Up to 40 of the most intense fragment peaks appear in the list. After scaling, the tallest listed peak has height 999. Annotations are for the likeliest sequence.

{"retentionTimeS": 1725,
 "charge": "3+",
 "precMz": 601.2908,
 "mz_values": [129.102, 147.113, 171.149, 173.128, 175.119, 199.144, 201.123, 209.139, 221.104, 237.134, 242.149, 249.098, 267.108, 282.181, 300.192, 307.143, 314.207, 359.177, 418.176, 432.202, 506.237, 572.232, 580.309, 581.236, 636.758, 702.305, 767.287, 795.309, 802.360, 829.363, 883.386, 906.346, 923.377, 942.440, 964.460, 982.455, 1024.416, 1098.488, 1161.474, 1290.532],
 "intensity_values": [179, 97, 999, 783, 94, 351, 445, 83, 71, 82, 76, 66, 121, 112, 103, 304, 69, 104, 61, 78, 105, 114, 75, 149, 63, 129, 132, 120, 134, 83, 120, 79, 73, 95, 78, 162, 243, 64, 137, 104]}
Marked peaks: 147.113 -> y1 +K, 307.143 -> y2 +C[+57.0215], 506.237 -> y4 +AQ, 795.309 -> y6 +C[+71.0371]D, 923.377 -> y7 +Q, 1024.416 -> y8 +T, 1161.474 -> y9 +H, 581.236 -> y9(2+), 702.305 -> y11(2+) +IE, 802.360 -> y13(2+) +TV, 199.144 -> b2 +VV, 300.192 -> b3 +T, 129.102 -> y1-18, 418.176 -> y3-17, 906.346 -> y7-17, 572.232 -> y9-18(2+), 636.758 -> y10-18(2+), 282.181 -> b3-18, 171.149 -> a2, 173.128 -> int(VT-28), 201.123 -> int(VT), 249.098 -> int(EH-18), 267.108 -> int(EH), 314.207 -> int(TVI)
Ranking:
  VVTVIEHTQC[+71.0371]DAQC[+57.0215]K (prob. 0.75)
Measured neutral mass: 1800.851 Da

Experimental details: The sample is from Dreissena polymorpha. Digestion enzyme: trypsin. Data acquired on Q Exactive HF.